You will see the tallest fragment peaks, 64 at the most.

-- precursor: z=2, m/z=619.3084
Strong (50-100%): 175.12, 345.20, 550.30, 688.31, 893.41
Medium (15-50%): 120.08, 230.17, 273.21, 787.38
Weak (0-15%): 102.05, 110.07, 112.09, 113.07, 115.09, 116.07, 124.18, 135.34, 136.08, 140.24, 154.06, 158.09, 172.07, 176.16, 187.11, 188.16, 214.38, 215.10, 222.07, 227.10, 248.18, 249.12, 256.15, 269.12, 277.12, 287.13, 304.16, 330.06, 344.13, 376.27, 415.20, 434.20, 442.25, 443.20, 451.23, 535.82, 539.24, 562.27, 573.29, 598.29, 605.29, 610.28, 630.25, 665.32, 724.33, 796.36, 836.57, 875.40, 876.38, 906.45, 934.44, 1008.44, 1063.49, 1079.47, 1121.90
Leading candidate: [TMT6plex]-DPMDVFER, probability 99%
Theoretical neutral mass: 1236.6012 Da
Share of listed intensity explained: 78%
Source protein: Dynein heavy chain tail domain-containing protein (NEMVEDRAFT_v1g135059, A7SWB4)
Peak assignments:
102.05  imm(E)
112.09  imm(R-NH3)
120.08  imm(F)
158.09  y1-NH3
175.12  y1
187.11  int(DV-CO)
215.10  int(DV)
230.17  tag ion
249.12  int(FE-CO)
277.12  int(FE)
287.13  y2-NH3
304.16  y2
344.13  int(PMD)
345.20  b1
434.20  y3-NH3
442.25  b2
443.20  int(PMDV)
451.23  y3
550.30  y4
573.29  b3
665.32  y5
688.31  b4
787.38  b5
796.36  y6
875.40  y7-H2O
876.38  y7-NH3
893.41  y7
906.45  a6
934.44  b6
1063.49  b7

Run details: Sample origin: Nematostella vectensis. Experimental condition: material: decellularized mesoglea (extracellular matrix). Protease: trypsin. What were the spectra measured on? Q Exactive.